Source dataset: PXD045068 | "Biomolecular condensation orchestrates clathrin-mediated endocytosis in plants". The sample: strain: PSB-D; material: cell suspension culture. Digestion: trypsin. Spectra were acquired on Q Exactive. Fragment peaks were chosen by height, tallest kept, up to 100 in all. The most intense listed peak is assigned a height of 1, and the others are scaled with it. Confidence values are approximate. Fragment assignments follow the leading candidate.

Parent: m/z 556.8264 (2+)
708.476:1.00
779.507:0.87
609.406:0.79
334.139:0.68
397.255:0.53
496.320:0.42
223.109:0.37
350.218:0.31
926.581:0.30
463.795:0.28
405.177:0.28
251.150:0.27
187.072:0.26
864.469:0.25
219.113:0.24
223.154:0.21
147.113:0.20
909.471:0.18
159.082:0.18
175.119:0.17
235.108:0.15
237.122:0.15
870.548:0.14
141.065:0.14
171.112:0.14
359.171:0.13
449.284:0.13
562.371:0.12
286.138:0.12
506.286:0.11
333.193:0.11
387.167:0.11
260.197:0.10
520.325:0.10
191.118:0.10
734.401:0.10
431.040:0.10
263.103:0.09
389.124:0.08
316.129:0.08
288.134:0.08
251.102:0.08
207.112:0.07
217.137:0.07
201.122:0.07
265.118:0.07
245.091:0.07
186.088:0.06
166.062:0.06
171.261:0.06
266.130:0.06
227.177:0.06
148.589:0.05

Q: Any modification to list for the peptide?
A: None.

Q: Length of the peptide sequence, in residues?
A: Peptide length = 10 residues.

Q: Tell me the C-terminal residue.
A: Lysine (K)

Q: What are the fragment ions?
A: 708.476 (y(6)) | 779.507 (y(7)) | 609.406 (y(5)) | 334.139 (b(3)) | 397.255 (y(3)) | 496.320 (y(4)) | 350.218 (int(LVH)) | 926.581 (y(8)) | 463.795 (y(8)^2+) | 405.177 (b(4)) | 251.150 (int(HL)) | 187.072 (b(2)) | 219.113 (int(FA)) | 223.154 (int(HL-CO)) | 147.113 (y(1)) | 235.108 (int(DF-CO)) | 171.112 (int(AV)) | 449.284 (int(VLVH)) | 387.167 (b(4)-H2O) | 260.197 (y(2)) | 191.118 (int(FA-CO)) | 263.103 (int(DF)) | 316.129 (b(3)-H2O)

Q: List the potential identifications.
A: ADFAVLVHLK
ID confidence: secure, 99%